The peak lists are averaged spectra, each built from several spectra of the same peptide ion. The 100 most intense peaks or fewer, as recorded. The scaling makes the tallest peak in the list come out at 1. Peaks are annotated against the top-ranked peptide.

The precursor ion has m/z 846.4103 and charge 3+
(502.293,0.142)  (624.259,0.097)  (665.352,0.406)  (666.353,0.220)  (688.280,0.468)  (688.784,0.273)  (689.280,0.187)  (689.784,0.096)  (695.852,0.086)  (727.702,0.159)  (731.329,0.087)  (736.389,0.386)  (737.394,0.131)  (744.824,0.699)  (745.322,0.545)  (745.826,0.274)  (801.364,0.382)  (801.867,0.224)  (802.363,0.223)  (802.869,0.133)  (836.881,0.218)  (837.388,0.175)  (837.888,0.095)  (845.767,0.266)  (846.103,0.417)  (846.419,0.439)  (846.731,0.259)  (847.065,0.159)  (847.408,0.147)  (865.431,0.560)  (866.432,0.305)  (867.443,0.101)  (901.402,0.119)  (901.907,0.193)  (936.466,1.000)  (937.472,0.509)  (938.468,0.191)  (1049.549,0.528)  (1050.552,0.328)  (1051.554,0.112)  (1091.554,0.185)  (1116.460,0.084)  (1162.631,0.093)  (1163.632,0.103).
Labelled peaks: 502.293 [y4] | 665.352 [y5] | 736.389 [y6] | 865.431 [y7] | 936.466 [y8] | 1049.549 [y9] | 1162.631 [y10] | 1116.460 [b10] | 624.259 [b11++] | 688.280 [b12++] | 744.824 [b13++] | 801.364 [b14++] | 836.881 [b15++] | 901.402 [b16++] | 666.353 [y5 isotope] | 688.784 [b12++ isotope] | 689.280 [b12++ 2nd isotope] | 689.784 [b12++ 3rd isotope] | 737.394 [y6 isotope] | 745.322 [b13++ isotope] | 745.826 [b13++ 2nd isotope] | 801.867 [b14++ isotope] | 802.363 [b14++ 2nd isotope] | 802.869 [b14++ 3rd isotope] | 837.388 [b15++ isotope] | 837.888 [b15++ 2nd isotope] | 866.432 [y7 isotope] | 867.443 [y7 2nd isotope] | 901.907 [b16++ isotope] | 937.472 [y8 isotope] | 938.468 [y8 2nd isotope] | 1050.552 [y9 isotope] | 1051.554 [y9 2nd isotope] | 1163.632 [y10 isotope]
Best hit: MVHNGIEYGDMQLIAEAYDVLR [good, 90%]
Modifications: none
Elemental formula: C111H173N29O35S2
Explained intensity: 81%
Backbone bonds with an ion: 9 of 21
Order not shown by the fragments: M1-D10, D19-R22

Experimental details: Sampled organism(s): Zea mays. The experiment used CID for fragmentation.